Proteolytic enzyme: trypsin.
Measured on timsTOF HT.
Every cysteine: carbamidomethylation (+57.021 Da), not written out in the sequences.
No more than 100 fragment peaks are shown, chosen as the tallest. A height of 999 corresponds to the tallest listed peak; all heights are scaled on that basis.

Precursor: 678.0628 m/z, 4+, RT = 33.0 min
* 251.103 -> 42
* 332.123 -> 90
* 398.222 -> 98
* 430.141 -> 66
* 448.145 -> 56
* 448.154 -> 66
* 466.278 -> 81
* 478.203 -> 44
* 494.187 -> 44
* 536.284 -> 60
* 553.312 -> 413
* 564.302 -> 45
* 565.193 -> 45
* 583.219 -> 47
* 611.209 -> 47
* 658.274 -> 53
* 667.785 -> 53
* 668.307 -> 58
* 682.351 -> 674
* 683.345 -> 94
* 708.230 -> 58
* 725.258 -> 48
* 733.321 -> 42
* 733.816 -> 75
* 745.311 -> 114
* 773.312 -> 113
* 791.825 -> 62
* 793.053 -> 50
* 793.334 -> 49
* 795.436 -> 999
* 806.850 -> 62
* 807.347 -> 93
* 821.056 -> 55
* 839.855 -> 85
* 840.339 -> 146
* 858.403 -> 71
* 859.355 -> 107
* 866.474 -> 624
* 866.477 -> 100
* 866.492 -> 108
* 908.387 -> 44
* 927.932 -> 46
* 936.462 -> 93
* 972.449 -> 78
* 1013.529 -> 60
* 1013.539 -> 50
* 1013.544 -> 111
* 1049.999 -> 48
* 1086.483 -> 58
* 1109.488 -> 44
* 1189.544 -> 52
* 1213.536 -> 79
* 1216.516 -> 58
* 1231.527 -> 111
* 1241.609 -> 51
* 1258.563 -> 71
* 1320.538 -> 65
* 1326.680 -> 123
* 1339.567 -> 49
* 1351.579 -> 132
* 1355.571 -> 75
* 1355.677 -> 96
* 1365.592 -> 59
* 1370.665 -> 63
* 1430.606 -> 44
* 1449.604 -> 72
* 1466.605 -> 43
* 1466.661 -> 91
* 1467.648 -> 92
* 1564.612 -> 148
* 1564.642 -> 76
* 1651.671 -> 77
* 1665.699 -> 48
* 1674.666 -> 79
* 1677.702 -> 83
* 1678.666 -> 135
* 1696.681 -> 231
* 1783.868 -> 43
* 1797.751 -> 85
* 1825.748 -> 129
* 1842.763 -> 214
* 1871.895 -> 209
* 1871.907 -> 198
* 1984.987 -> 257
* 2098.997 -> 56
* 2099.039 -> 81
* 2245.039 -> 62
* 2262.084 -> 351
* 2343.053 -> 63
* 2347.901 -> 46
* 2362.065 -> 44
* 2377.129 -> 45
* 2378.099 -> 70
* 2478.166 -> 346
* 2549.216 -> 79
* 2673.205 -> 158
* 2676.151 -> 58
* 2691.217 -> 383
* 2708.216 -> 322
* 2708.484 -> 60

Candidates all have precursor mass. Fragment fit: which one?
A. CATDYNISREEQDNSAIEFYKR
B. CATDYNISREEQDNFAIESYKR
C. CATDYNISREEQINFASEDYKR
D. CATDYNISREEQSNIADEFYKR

Select B (CATDYNISREEQDNFAIESYKR). Matches among the b and y ions: 20 for A, 25 for B, 16 for C and 16 for D.

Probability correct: 99%
Peak assignments:
y3 466.278
y4 553.312
y5 682.351
y6 795.436
y6(2+) 398.222
y7 866.474
y8 1013.544
y9(2+) 564.302
y11 1370.665
y15 1871.895
y15(2+) 936.462
y16 1984.987
y17 2098.997
y17(2+) 1049.999
y18 2262.084
y19 2377.129
y19(3+) 793.053
y20 2478.166
y21 2549.216
b4 448.154
b5 611.209
b6 725.258
b11 1339.567
b13(2+) 791.825
b14 1696.681
y4-17 536.284
y15-17(2+) 927.932
y18-17 2245.039
b4-18 430.141
b6-17 708.230
b12-18 1449.604
b13-18 1564.642
b14-18 1678.666
b14-18(2+) 839.855
b14-17(2+) 840.339
b15-18 1825.748
a5 583.219
int. SY 251.103
int. TDYN 494.187